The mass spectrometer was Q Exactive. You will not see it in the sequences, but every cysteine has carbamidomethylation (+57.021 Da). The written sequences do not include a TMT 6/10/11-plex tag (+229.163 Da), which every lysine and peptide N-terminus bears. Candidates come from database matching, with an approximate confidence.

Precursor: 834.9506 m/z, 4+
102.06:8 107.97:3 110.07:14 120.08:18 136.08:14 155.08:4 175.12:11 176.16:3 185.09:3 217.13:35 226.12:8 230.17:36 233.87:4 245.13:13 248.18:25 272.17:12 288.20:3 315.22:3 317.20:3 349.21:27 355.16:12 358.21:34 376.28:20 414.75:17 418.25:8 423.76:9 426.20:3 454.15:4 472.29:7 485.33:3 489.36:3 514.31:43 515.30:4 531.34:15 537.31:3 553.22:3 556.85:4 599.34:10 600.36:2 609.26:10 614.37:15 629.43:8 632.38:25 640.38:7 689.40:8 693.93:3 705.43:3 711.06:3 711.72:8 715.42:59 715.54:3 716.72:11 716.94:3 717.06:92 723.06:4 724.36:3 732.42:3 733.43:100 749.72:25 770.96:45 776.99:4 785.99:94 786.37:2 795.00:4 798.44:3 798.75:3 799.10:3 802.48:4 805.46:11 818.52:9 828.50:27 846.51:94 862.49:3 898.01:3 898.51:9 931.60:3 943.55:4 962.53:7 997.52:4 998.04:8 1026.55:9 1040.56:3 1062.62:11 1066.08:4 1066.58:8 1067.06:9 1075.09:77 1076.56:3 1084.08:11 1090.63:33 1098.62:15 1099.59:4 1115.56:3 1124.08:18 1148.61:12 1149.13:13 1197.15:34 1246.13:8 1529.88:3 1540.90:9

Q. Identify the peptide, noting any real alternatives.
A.
#1 STLTTLPFPGAEANS[Phospho]PGKAEAEKPR (very strong, 99%)

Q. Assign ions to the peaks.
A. 733.43 = b5 | 846.51 = b6 | 1075.09 = y17-H3PO4(2+) | 715.42 = b5-H2O | 770.96 = y10(2+) | 514.31 = y10(3+) | 230.17 = intact tag | 217.13 = internal-PF-CO | 358.21 = internal-LPF | 1197.15 = y19-H3PO4(2+) | 1090.63 = b8 | 828.50 = b6-H2O | 632.38 = b4 | 749.72 = y17(3+) | 120.08 = imm F | 1124.08 = y17(2+) | 531.34 = b3 | 614.37 = b4-H2O | 245.13 = internal-PF | 1149.13 = y18-H3PO4(2+) isotope | 272.17 = y2 | 355.16 = internal-PGAE | 1148.61 = y18-H3PO4(2+) | 805.46 = y11-H3PO4(2+) | 175.12 = y1 | 818.52 = a6 | 1540.90 = y10 | 1026.55 = y16-H3PO4(2+) | 998.04 = y15-H3PO4(2+) | 226.12 = internal-PGA | 102.06 = imm E | 418.25 = b2 | 1246.13 = y19(2+) | 629.43 = y3 | 962.53 = y14-H3PO4(2+) | 155.08 = internal-PG | 943.55 = b7 | 515.30 = y7(2+) | 862.49 = y12-H3PO4(2+) | 705.43 = a5 | 315.22 = y3(2+) | 317.20 = b1 | 1115.56 = y17-NH3(2+) | 426.20 = internal-PGAEA | 898.01 = y13-H3PO4(2+) | 799.10 = y18(3+) isotope | 693.93 = y8(2+) | 798.75 = y18(3+)

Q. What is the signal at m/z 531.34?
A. The ion b3 gives the peak at m/z 531.34; it corresponds to the first 3 residues (STL), charge 1+.

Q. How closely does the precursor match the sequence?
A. The m/z should be 834.9507 in theory, so the error is -0.1 ppm.